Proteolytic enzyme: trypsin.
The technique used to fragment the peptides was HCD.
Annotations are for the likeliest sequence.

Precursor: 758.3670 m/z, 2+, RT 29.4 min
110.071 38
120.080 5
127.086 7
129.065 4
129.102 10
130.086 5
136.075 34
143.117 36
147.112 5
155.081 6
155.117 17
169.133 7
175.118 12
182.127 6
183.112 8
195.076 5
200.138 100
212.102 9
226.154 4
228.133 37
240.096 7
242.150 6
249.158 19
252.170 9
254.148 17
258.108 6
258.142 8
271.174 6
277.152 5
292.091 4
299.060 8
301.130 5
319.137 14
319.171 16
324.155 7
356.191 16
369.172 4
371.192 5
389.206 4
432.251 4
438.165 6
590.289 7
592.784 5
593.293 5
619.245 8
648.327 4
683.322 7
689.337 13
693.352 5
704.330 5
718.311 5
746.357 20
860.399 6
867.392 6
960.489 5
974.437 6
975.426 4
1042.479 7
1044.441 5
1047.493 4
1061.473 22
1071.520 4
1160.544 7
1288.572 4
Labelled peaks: 175.118 is y1 | 319.171 is y3 | 432.251 is y4 | 689.337 is y6 | 746.357 is y7 | 860.399 is y8 | 974.437 is y9 | 1061.473 is y10 | 1160.544 is y11 | 228.133 is b2 | 356.191 is b3 | 1044.441 is y10-NH3 | 200.138 is a2 | 258.142 is internal LGS
Peptide call: [+57.0215]-GIQVSNNGPC[+57.0215]LGSR
How sure: likely, 70%
Other possibilities: none close